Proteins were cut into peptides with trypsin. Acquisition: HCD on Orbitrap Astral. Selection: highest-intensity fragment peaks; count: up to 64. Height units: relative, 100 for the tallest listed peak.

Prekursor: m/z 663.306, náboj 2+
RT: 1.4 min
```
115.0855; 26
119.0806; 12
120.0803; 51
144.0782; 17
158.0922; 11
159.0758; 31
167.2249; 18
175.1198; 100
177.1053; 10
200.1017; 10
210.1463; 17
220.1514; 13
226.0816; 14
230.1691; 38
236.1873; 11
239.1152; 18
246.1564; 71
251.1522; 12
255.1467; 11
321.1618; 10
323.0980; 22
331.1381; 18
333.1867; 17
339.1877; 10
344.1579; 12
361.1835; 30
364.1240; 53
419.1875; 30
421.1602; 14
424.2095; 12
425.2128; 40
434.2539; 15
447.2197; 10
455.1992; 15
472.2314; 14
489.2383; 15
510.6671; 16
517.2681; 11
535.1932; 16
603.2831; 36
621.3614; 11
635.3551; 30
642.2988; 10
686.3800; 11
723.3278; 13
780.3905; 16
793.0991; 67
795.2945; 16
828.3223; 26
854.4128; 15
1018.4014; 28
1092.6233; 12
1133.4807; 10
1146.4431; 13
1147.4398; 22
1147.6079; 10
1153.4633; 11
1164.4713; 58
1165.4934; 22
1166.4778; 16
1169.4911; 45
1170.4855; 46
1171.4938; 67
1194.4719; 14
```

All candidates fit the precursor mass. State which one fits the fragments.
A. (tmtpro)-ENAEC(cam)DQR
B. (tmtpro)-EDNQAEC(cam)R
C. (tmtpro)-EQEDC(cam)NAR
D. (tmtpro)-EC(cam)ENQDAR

D, that is, (tmtpro)-EC(cam)ENQDAR. b and y ion matches: 2 for A, 2 for B, 3 for C and 7 for D.

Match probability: 0.99
Peak identities:
y1: 175.12
y2: 246.16
y3: 361.18
y4: 489.24
y5: 603.28
b1: 434.25
b3: 723.33
y1-NH3: 158.09
y3-NH3: 344.16
b7-H2O: 1133.48